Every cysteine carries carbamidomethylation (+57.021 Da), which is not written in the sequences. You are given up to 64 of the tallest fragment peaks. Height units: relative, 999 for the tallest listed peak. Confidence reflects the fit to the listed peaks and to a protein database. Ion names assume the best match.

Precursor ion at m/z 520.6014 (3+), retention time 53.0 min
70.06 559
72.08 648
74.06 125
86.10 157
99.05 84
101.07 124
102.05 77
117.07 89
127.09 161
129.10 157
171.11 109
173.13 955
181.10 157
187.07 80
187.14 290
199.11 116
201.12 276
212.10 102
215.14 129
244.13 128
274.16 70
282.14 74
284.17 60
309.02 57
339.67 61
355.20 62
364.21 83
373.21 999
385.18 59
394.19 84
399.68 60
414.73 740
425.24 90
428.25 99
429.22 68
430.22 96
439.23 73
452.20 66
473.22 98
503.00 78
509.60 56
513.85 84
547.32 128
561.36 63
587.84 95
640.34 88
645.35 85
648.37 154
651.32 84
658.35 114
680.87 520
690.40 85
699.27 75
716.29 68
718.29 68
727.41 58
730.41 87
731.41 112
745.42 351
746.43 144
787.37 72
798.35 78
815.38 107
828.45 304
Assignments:
  547.32 y(5)
  274.16 y(5)++
  648.37 y(6)
  745.42 y(7)
  373.21 y(7)++
  429.22 b(3)
  716.29 b(6)
  815.38 b(7)
  727.41 y(7)-H2O
  364.21 y(7)-H2O++
  699.27 b(6)-NH3
  798.35 b(7)-NH3
  399.68 b(7)-NH3++
  787.37 a(7)
  70.06 Imm-P
  72.08 Imm-V
  74.06 Imm-T
  86.10 Imm-L/I
Interpretation: AWK(+43.01)DDGVPTTTGIR
Estimated probability: 30%
Runners-up: (+43.01)-AWKDDGVPTTTGIR, 5%; something else, 65%
The site of the modification is ambiguous.
Precursor neutral mass: 1558.782 Da

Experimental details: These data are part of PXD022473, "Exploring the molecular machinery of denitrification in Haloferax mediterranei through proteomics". Sample species: Haloferax mediterranei ATCC 33500. Sample conditions: strain: R-4 (ATCC 33500); material: membrane fraction (detergent micelles); genotype: wild type; treatment: anaerobic with 50 mM nitrate (denitrifying); time: 6 days anaerobic incubation; medium: 20% salt water with 0.5% yeast extract; extract: Triton X-100 solubilised membrane proteins; method: reversed-phase peptide LC, positive ESI QTOF, Auto MS/MS. Proteins were proteolysed with trypsin. The experiment used CID for fragmentation.